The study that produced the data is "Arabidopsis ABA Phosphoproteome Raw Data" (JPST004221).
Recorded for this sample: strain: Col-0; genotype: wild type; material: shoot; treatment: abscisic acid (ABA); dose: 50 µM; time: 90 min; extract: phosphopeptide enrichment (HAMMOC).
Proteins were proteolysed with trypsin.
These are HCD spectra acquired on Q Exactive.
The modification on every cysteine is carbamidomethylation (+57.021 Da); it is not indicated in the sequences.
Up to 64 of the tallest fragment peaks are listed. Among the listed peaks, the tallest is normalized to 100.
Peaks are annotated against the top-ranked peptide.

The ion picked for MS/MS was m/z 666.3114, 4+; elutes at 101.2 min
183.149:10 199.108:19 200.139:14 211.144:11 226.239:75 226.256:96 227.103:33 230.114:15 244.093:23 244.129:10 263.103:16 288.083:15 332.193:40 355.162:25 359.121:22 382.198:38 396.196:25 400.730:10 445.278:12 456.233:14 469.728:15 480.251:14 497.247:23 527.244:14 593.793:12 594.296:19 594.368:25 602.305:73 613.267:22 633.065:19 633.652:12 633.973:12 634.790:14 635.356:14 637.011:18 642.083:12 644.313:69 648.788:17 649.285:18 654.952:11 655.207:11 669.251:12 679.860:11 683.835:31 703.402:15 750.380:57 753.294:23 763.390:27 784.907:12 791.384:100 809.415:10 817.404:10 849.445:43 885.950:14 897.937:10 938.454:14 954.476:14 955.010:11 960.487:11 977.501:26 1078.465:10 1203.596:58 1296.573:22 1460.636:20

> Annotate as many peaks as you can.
{"y3": 332.193, "y4": 445.278, "y5": 635.356, "y6": 750.380, "y7": 849.445, "y8": 977.501, "y10": 1203.596, "y10^2+": 602.305, "y11^2+": 683.835, "b5": 497.247, "b6": 644.313, "b7": 791.384, "b7^2+": 396.196, "b8": 938.454, "b8^2+": 469.728, "b9^2+": 527.244, "b11^2+": 613.267, "b12": 1296.573, "b12^2+": 648.788, "y8-NH3": 960.487, "y8-H2O^2+": 480.251, "y10-NH3^2+": 593.793, "a7": 763.390, "internal PE-CO": 199.108, "internal PE": 227.103, "internal DGA": 244.093, "internal FD": 263.103, "internal DDG": 288.083, "internal PEQ": 355.162, "internal DDGA": 359.121, "b12^2+ iso1": 649.285}

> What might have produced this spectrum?
GGRPEFFFDDGAYPEQVDW[Trp->Kynurenin]IGQK - strong, 90%

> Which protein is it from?
Uncharacterized protein At2g37660, chloroplastic (At2g37660, O80934), residues 164 to 186 (not unique: other genes encoding it, 3).

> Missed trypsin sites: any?
There are none.

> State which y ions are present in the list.
y3, y4, y5, y6, y7, y8, y10 and y11.

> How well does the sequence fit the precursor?
+1.1 ppm, based on a calculated m/z of 666.3107.